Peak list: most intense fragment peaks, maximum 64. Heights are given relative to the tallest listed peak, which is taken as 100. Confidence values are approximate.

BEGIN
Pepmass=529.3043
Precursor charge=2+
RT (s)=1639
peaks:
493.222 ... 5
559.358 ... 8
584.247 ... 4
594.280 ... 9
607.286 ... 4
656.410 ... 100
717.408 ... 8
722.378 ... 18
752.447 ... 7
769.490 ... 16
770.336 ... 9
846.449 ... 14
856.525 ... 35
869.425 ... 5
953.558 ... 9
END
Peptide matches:
* NSSLPSLIAR (prob. 90%)
Elemental formula: C45H80N14O15 | Precursor error: +1.2 ppm | Explained intensity: 64% | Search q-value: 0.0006 | Neutral mass: 1056.594 Da | Order not fixed by the main ion series: N1-S2, S6-R10
Fragment annotation: [(559.358, "y5"), (656.410, "y6"), (769.490, "y7"), (856.525, "y8")]

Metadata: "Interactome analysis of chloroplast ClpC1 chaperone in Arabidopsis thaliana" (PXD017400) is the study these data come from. Origin (species): Arabidopsis thaliana. Sample conditions: material: rosette leaf, StrepTactin affinity eluate. Peptides were produced with trypsin as the protease. The peptides were measured on Q Exactive.